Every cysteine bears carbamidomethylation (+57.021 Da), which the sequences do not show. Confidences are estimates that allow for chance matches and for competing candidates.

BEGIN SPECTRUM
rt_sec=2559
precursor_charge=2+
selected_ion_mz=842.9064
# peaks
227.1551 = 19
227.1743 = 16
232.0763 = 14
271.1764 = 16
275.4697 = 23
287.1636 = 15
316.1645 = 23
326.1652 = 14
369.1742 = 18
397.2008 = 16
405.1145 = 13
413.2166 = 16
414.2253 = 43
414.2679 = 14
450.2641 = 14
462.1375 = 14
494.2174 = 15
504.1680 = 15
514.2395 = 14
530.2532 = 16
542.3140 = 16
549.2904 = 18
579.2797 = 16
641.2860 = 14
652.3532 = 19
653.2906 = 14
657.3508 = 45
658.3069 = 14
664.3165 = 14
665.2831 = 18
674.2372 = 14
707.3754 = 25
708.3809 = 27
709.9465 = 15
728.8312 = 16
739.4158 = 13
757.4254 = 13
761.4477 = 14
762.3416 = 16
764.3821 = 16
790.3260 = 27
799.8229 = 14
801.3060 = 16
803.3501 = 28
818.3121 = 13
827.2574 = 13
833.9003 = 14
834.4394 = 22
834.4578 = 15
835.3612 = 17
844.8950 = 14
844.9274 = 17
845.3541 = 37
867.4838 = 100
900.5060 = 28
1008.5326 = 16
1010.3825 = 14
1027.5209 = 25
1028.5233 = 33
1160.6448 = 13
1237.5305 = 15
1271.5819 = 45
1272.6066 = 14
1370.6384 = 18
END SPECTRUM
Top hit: NSLVDECPLDQGLPK
How sure: 45%
Measured neutral mass: 1683.798 Da
Identified fragments: 287.1636 [a3], 397.2008 [b4-NH3], 414.2253 [b4], 414.2679 [y4], 504.1680 [internal-VDEC], 641.2860 [b6-NH3], 657.3508 [y6], 658.3069 [b6], 801.3060 [b7-NH3], 833.9003 [precursor-H2O²⁺], 867.4838 [y8], 1027.5209 [y9], 1271.5819 [b11], 1370.6384 [y12]

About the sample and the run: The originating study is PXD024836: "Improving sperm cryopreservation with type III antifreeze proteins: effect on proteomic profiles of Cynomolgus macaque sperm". Conditions of this sample: organism: Macaca fascicularis; material: sperm. Digestion: trypsin. Instrument: timsTOF Pro.